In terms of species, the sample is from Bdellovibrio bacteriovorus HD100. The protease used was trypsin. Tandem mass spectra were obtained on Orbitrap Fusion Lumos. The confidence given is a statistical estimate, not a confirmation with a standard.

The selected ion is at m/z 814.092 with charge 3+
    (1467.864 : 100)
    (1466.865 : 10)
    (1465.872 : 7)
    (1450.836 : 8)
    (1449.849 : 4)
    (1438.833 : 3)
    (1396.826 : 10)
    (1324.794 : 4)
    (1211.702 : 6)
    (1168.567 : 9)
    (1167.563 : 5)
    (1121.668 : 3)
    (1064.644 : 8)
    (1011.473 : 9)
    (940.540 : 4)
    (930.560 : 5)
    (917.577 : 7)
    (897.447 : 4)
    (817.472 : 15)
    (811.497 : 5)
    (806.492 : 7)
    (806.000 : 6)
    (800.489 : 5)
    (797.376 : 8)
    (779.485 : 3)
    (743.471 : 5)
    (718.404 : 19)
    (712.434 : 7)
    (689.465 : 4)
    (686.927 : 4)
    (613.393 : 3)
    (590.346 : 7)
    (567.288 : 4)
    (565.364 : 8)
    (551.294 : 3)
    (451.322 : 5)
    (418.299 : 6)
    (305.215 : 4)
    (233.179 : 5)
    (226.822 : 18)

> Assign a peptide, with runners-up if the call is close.
[+304.2071]-IGDQVLTNQGVDVTEQYTR (99%)

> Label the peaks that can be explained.
ion	m/z
tag ion	305.215
b1	418.299
y4	567.288
b3	590.346
b4	718.404
y6	797.376
b5	817.472
b6	930.560
y8	1011.473
y10	1167.563

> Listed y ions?
y4, y6, y8 and y10.